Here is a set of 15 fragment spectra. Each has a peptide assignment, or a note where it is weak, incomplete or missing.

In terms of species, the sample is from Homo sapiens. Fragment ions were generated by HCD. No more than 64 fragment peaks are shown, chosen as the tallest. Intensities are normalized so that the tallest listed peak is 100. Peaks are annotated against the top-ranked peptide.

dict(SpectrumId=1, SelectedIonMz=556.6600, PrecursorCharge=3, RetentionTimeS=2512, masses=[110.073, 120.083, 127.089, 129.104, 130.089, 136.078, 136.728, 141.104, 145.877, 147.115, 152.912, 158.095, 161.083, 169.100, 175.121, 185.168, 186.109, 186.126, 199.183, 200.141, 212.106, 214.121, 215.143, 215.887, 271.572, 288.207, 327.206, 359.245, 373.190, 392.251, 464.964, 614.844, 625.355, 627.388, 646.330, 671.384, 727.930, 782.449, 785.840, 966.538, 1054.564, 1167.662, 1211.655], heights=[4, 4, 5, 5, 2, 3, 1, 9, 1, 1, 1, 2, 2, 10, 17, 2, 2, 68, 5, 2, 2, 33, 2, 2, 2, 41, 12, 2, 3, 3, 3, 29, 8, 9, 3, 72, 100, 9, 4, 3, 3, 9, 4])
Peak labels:
158.095: y1-NH3
175.121: y1
186.126: a2
214.121: b2
288.207: y2
327.206: b3
392.251: y6^2
614.844: y11^2
627.388: y5
671.384: y12^2
727.930: y13^2
1211.655: y11-NH3
Proposed peptide: NVIISSAAERPLEIR
ID confidence: fairly confident, 90%
Neutral mass: 1666.958 Da
Order not shown by the fragments: N1-V2, S5-E9, P11-E13

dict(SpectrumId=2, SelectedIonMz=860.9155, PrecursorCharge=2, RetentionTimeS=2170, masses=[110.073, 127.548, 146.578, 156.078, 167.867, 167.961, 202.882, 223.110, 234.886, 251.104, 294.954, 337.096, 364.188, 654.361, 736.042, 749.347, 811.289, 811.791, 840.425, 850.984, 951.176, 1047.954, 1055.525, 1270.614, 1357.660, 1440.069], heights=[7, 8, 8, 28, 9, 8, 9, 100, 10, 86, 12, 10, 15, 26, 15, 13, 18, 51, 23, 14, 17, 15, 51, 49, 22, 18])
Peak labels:
110.073: immonium H
156.078: y1
223.110: a2
251.104: b2
364.188: b3
654.361: y6
749.347: b7-H2O
840.425: y8
1055.525: y10
1270.614: y12
Proposed peptide: SYISSQTNGETGQLVH
ID confidence: fairly confident, 90%
From protein: Glycophorin-B (GYPB, P06028)
Neutral mass: 1719.816 Da
Order not shown by the fragments: S1-Y2, S5-Q6, T7-N8, G9-E10, T11-V15

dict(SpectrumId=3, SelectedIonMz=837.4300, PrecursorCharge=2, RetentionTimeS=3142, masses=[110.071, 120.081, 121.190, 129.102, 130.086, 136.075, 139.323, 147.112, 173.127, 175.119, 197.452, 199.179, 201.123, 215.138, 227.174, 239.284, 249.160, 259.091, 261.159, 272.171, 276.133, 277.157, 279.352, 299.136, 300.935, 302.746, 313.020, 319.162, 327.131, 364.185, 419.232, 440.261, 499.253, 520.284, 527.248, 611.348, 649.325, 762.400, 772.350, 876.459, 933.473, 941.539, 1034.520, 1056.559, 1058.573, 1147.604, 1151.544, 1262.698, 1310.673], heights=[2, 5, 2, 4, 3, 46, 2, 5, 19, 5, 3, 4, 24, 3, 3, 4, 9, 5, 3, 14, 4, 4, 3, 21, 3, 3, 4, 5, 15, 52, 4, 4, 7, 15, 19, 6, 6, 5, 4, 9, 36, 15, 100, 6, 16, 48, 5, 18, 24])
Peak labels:
120.081: immonium F
136.075: immonium Y
173.127: a2
175.119: y1
201.123: b2
215.138: IT internal
272.171: y2
299.136: YY-CO internal
327.131: YY internal
364.185: b3
499.253: a4
520.284: y4
527.248: b4
649.325: y5
876.459: y7
933.473: y8
1034.520: y9
1147.604: y10
1310.673: y11
Proposed peptide: SLYYITGNLETFPR
ID confidence: confident, 99%
From protein: Protein sel-1 homolog 3 (SEL1L3, Q68CR1)
Neutral mass: 1672.845 Da
Order not shown by the fragments: S1-L2, N8-L9, T11-F12

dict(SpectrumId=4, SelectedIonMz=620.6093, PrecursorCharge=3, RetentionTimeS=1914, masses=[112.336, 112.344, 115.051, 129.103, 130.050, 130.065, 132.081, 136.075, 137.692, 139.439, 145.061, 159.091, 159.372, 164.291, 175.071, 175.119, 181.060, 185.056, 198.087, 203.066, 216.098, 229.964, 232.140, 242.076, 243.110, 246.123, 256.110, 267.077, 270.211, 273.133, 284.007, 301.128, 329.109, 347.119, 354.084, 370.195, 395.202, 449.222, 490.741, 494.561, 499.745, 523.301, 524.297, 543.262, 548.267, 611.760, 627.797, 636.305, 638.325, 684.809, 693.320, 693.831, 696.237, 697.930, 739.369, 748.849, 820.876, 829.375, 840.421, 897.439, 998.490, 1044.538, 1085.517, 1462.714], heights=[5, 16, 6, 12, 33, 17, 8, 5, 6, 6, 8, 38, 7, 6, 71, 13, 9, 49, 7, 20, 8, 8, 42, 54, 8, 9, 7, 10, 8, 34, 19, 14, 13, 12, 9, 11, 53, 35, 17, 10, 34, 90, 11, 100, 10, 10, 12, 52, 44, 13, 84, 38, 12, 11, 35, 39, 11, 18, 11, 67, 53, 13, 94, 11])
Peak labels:
136.075: immonium Y
145.061: SG internal
159.091: immonium W
175.071: a2
175.119: y1
185.056: b2-H2O
198.087: SQ-H2O internal
203.066: b2
216.098: SQ internal
232.140: y2
242.076: b3-H2O
243.110: QN internal
273.133: NW-CO internal
301.128: NW internal
329.109: b4-H2O
347.119: b4
370.195: y6^2
395.202: y3
449.222: y8^2
490.741: y9-H2O^2
499.745: y9^2
523.301: y4
543.262: y10^2
627.797: y11-NH3^2
636.305: y11^2
638.325: y5
684.809: y12-NH3^2
693.320: y12^2
739.369: y6
748.849: y13-NH3^2
820.876: y15-NH3^2
829.375: y15^2
840.421: y7
897.439: y8
998.490: y9
1085.517: y10
Proposed peptide: DSGSQNWSTGTTDKYGR
ID confidence: confident, 99%
From protein: Syntaxin-6 (STX6, O43752)
Neutral mass: 1858.806 Da
Order not shown by the fragments: D1-S2, G3-S4

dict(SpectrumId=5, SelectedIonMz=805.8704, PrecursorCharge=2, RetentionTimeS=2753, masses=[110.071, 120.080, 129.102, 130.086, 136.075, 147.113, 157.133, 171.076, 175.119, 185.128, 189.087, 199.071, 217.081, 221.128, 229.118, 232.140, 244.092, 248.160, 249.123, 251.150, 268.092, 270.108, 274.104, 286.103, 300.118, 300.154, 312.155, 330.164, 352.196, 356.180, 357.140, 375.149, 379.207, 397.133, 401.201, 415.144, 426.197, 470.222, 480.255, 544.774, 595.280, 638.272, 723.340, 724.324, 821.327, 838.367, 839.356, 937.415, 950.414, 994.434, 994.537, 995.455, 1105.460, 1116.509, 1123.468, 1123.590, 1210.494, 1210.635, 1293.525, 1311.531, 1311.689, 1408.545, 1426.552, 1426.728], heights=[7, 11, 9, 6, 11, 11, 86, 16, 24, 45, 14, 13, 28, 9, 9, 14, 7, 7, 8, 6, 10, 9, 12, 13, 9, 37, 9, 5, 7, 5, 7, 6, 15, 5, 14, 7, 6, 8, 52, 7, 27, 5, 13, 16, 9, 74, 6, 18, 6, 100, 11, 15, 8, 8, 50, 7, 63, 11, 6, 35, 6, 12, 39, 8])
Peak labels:
120.080: immonium F
157.133: a2
175.119: y1
185.128: b2
232.140: y2
274.104: SEG internal
300.154: b3
312.155: LDT-H2O internal
330.164: LDT internal
375.149: TSEG internal
379.207: y3
401.201: b4
470.222: b5-H2O
480.255: y4
595.280: y5
723.340: y6
838.367: y7
Proposed peptide: ALDTSEGVN[Deamidated]QDTFGR
ID confidence: tentative, 50%
Other contenders: ALDTSEGVNQ[Deamidated]DTFGR (tentative, 50%)
The peaks do not settle the modification site.
From protein: Collagen alpha-3(VI) chain (COL6A3, P12111)
Neutral mass: 1609.726 Da

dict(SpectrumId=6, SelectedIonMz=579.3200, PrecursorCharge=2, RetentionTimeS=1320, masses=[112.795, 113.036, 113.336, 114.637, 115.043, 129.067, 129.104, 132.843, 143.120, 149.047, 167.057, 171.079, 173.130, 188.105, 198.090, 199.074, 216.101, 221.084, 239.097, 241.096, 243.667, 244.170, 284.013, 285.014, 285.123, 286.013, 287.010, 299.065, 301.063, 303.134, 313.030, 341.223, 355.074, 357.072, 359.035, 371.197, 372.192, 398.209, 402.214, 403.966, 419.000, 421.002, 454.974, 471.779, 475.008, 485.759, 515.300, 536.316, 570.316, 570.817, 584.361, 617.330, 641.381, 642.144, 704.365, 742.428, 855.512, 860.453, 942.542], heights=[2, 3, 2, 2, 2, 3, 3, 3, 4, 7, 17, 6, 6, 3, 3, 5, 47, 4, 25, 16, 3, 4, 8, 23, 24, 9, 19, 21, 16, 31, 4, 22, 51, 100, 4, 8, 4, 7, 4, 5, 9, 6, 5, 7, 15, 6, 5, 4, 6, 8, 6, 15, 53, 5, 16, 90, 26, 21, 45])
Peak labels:
129.104: y1-H2O
188.105: a2
198.090: b2-H2O
199.074: b2-NH3
216.101: b2
244.170: y2
285.123: b3-H2O
303.134: b3
341.223: y3
398.209: b4-H2O
402.214: TGSR internal
471.779: y9^2
570.316: parent-H2O^2
570.817: parent-NH3^2
584.361: y5
641.381: y6
742.428: y7
855.512: y8
942.542: y9
Proposed peptide: TNSLTGSRPPK
ID confidence: confident, 99%
From protein: Early estrogen-induced gene 1 protein (EEIG1, Q5T9C2)
Neutral mass: 1156.625 Da
Order not shown by the fragments: T1-N2, S7-R8, P10-K11

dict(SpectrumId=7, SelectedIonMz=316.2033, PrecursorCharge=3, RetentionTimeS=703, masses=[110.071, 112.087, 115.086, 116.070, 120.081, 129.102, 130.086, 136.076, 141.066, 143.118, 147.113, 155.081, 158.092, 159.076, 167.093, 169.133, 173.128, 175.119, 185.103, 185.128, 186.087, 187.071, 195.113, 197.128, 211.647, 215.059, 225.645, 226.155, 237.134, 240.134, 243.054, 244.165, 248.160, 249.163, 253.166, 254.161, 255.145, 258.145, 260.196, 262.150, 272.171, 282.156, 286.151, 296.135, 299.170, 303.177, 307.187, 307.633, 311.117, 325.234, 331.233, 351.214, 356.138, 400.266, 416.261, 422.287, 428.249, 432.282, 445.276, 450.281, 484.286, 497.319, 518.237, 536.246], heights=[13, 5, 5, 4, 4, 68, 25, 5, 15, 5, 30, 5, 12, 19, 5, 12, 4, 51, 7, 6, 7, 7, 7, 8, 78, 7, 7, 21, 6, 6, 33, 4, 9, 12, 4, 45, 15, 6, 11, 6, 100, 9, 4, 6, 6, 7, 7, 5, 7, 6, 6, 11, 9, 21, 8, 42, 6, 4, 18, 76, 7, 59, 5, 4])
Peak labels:
112.087: immonium R-NH3
158.092: y1-NH3
169.133: PV-CO internal
175.119: y1
197.128: PV internal
225.645: b4^2
226.155: PK internal
237.134: b2-NH3
249.163: y4^2
254.161: b2
255.145: y2-NH3
272.171: y2
351.214: b3
400.266: y3
422.287: a4
450.281: b4
497.319: y4
Proposed peptide: PRPVPKPR
ID confidence: confident, 98%
Neutral mass: 945.588 Da
Order not shown by the fragments: P1-R2

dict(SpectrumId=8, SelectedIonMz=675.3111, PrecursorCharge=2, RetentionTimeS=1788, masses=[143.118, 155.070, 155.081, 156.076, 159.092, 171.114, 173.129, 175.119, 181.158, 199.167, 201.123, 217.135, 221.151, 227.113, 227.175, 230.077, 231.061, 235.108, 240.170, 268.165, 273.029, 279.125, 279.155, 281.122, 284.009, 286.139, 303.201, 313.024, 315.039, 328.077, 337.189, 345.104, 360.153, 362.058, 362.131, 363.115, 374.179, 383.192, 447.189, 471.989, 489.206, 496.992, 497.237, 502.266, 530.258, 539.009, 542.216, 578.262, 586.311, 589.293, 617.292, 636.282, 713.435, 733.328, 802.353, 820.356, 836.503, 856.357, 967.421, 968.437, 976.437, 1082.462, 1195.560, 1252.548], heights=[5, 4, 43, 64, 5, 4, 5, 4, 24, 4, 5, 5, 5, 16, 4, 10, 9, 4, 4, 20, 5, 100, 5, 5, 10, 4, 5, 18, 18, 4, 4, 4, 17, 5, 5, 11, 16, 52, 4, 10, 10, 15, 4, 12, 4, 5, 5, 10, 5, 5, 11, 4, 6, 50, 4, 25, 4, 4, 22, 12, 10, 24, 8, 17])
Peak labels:
143.118: GL-CO internal
155.081: b2
156.076: y1
171.114: GL internal
227.113: y2
235.108: FS internal
240.170: a3
268.165: b3
286.139: GLD internal
360.153: PFD internal
374.179: y3
383.192: b4
447.189: DFSP internal
489.206: y4
502.266: a5
530.258: b5
578.262: PFDFA internal
589.293: a6
617.292: b6
636.282: y5
733.328: y6
802.353: y7-H2O
820.356: y7
967.421: y8
976.437: b9
1082.462: y9
1252.548: y11
Proposed peptide: PGLDFSPFDFAH
ID confidence: confident, 99%
From protein: Protein NDNF (NDNF, Q8TB73)
Neutral mass: 1348.608 Da
Order not shown by the fragments: none

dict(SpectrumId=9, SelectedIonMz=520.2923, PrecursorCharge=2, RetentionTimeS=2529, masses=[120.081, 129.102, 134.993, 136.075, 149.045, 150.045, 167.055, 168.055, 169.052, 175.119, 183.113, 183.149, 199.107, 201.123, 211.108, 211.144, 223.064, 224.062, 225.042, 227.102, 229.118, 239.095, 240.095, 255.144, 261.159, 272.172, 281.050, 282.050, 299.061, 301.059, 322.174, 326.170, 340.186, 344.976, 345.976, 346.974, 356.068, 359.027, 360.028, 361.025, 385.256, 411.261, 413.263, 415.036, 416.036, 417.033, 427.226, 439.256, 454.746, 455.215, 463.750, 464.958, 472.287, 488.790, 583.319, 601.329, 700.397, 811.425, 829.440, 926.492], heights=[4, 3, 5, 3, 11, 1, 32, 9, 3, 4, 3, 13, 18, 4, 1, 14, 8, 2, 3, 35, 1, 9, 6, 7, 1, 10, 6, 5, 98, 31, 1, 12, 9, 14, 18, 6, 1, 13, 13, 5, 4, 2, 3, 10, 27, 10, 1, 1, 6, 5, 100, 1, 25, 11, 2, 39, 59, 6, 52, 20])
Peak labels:
175.119: y1
183.113: SL-H2O internal
183.149: a2
199.107: PE-CO internal
201.123: SL internal
211.108: EV-H2O internal
211.144: b2
227.102: PE internal
229.118: EV internal
255.144: y2-NH3
272.172: y2
322.174: b3-H2O
326.170: PEV internal
340.186: b3
385.256: y3
411.261: a4
439.256: b4
454.746: y8-H2O^2
455.215: PEVE internal
463.750: y8^2
472.287: y4
583.319: y5-H2O
601.329: y5
700.397: y6
811.425: y7-H2O
829.440: y7
926.492: y8
Proposed peptide: LPEVESLPR
ID confidence: confident, 99%
From protein: Vam6/Vps39-like protein (VPS39, Q96JC1)
Neutral mass: 1038.570 Da
Order not shown by the fragments: none

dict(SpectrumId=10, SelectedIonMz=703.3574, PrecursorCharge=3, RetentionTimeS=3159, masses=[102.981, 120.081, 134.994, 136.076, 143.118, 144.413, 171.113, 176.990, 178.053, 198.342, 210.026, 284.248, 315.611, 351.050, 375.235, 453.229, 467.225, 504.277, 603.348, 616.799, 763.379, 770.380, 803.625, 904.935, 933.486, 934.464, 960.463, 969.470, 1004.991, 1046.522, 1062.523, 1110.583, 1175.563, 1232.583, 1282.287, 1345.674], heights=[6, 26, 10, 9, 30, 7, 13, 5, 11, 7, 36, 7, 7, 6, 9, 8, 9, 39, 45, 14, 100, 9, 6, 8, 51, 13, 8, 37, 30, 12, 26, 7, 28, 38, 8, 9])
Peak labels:
136.076: immonium Y
143.118: a2
171.113: b2
375.235: y3
467.225: b8^2
504.277: y4
603.348: y5
616.799: b11^2
763.379: y6
770.380: b7
933.486: y8
960.463: y16-H2O^2
969.470: y16^2
1004.991: y17^2
1046.522: b9
1062.523: y9
1175.563: b10
1232.583: b11
1345.674: b12
Proposed peptide: VAEQDRAYLEGLC[Carbamidomethyl]VESLR
ID confidence: confident, 99%
Neutral mass: 2107.050 Da
Order not shown by the fragments: E3-A7, S16-R18

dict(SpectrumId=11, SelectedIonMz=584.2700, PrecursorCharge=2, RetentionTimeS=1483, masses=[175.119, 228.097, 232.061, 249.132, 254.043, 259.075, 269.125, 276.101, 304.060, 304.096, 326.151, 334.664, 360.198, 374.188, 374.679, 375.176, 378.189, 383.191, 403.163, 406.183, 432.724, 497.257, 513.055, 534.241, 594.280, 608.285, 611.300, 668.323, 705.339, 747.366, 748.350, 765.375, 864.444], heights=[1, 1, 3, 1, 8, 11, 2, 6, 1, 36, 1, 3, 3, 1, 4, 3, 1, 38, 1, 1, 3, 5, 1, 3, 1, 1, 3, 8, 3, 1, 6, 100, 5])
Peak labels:
175.119: y1
269.125: PGN internal
276.101: a3
304.096: b3
326.151: y6-NH3^2
334.664: y6^2
360.198: y3
374.679: y7-NH3^2
383.191: y7^2
403.163: b4
406.183: PGNH internal
432.724: y8^2
497.257: y4
534.241: PGNHQ internal
611.300: y5
668.323: y6
748.350: y7-NH3
765.375: y7
864.444: y8
Proposed peptide: DGMVPGNHQGR
ID confidence: confident, 99%
From protein: Exonuclease 3'-5' domain-containing protein 2 (EXD2, Q9NVH0)
Neutral mass: 1166.525 Da
Order not shown by the fragments: D1-M3, Q9-G10

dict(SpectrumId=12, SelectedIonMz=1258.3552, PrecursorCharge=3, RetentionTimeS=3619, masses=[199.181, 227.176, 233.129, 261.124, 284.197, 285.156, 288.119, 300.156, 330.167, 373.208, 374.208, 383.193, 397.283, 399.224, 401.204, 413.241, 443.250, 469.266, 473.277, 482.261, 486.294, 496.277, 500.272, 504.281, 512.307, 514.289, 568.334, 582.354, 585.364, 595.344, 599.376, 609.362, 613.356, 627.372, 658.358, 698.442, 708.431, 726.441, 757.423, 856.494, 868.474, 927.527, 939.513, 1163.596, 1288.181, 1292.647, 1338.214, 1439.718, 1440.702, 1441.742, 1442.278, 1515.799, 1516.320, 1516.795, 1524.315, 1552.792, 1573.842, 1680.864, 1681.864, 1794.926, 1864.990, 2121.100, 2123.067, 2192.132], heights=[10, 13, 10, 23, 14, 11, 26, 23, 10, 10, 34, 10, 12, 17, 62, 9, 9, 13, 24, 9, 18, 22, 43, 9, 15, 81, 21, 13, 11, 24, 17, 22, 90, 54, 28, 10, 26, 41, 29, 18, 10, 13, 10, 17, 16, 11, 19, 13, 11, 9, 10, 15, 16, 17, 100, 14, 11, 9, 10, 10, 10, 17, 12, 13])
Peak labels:
199.181: a2
227.176: b2
233.129: PY-CO internal
261.124: PY internal
284.197: ALV internal
285.156: VGQ internal
288.119: TDA internal
300.156: DAL internal
330.167: LTD internal
374.208: PYL internal
399.224: DALV internal
401.204: LTDA internal
443.250: b4
473.277: LVPY internal
486.294: a5
496.277: b5-H2O
504.281: y4
514.289: b5
599.376: a6
609.362: b6-H2O
627.372: b6
658.358: PYLVGQ internal
698.442: a7
708.431: b7-H2O
726.441: b7
868.474: y8
939.513: y9
1163.596: y11
1288.181: y25^2
1292.647: y12
1439.718: y13
1515.799: y29-NH3^2
1524.315: y29^2
1552.792: y14
1573.842: y30^2
1680.864: y15
1681.864: y15 iso1
1864.990: y17
2121.100: y20
2192.132: y21
Proposed peptide: ILTDALVPYLVGQVVAGAQALQLFESHAGHLGPQLF
ID confidence: fairly confident, 90%
From protein: Uroporphyrinogen decarboxylase (UROD, P06132)
Neutral mass: 3772.044 Da
Order not shown by the fragments: T3-D4, P8-V11, G12-V15, G17-Q19, A20-L21, S26-H27, G29-G32, P33-F36

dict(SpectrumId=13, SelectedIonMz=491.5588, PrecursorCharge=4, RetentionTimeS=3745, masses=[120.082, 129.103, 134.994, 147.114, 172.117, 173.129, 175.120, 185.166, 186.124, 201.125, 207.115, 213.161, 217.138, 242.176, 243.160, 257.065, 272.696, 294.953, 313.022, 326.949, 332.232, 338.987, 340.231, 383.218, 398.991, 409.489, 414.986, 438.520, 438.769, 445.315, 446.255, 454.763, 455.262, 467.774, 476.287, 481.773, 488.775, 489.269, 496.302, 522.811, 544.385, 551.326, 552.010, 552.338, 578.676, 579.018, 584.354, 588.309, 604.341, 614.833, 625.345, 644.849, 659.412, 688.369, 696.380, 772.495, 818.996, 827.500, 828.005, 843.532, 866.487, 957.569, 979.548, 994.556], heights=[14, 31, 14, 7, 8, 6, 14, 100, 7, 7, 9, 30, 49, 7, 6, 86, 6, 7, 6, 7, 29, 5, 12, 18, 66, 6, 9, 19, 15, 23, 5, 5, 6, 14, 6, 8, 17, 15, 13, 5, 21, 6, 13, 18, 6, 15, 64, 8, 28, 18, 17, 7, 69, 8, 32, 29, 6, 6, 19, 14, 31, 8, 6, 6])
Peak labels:
129.103: y1-H2O
147.114: y1
185.166: a2
213.161: b2
272.696: y5^2
332.232: y3
438.520: y17^4
438.769: y17^4 iso1
445.315: y4
522.811: y10^2
544.385: y5
552.010: y16^3
552.338: b11-NH3^2
584.354: y17^3
659.412: y6
772.495: y7
818.996: y16-NH3^2
827.500: y16^2
843.532: y8
957.569: y9
Proposed peptide: VLPPLKASLSNALDVLGKK
ID confidence: confident, 99%
From protein: Uncharacterized protein C16orf46 (C16orf46, Q6P387)
Neutral mass: 1962.206 Da
Order not shown by the fragments: V1-L2, P4-L9, G17-K18

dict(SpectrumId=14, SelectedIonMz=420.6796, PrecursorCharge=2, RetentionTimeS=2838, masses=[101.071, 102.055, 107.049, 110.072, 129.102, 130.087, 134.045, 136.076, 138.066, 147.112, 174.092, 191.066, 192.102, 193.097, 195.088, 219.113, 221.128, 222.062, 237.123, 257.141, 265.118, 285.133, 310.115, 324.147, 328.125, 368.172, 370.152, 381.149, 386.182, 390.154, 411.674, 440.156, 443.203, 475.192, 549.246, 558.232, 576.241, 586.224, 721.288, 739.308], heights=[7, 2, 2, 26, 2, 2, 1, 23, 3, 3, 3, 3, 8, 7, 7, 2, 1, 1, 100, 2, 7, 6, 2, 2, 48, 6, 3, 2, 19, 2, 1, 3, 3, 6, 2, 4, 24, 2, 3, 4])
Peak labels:
110.072: immonium H
134.045: y1
136.076: immonium Y
191.066: y2
195.088: HG internal
237.123: a2
257.141: FH-CO internal
265.118: b2
285.133: FH internal
310.115: y3-H2O
328.125: y3
368.172: TFH-H2O internal
370.152: y6^2
386.182: TFH internal
411.674: parent-H2O^2
443.203: TFHG internal
475.192: y4
549.246: YTFH internal
558.232: y5-H2O
576.241: y5
721.288: y6-H2O
739.308: y6
Proposed peptide: TYTFHGD
ID confidence: confident, 99%
From protein: Mucin-2 (MUC2, Q02817)
Neutral mass: 839.345 Da
Order not shown by the fragments: none

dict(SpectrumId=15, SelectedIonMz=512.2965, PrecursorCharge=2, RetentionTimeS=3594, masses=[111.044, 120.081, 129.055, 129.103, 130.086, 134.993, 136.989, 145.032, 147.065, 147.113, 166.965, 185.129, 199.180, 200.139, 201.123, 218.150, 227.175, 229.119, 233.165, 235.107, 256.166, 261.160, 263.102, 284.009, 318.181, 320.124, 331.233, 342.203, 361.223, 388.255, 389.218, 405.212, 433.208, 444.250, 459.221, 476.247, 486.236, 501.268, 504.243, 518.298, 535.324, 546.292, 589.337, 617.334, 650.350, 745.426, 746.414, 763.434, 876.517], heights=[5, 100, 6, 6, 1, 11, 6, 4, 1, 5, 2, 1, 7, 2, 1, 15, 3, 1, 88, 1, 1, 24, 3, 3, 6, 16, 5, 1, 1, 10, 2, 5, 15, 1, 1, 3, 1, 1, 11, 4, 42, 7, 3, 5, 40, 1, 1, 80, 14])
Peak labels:
120.081: immonium F
129.103: y1-H2O
130.086: y1-NH3
147.113: y1
185.129: LA internal
199.180: LI-CO internal
200.139: y2-H2O
201.123: y2-NH3
218.150: y2
227.175: LI internal
229.119: ID internal
233.165: a2
235.107: DF-CO internal
261.160: b2
263.102: DF internal
318.181: FGL internal
320.124: DFG internal
331.233: y3
342.203: LID internal
388.255: y4
389.218: FGLA internal
433.208: IDFG internal
518.298: y5-NH3
535.324: y5
650.350: y6
745.426: y7-H2O
746.414: y7-NH3
763.434: y7
876.517: y8
Proposed peptide: FLIDFGLAK
ID confidence: confident, 99%
Neutral mass: 1022.578 Da
Order not shown by the fragments: none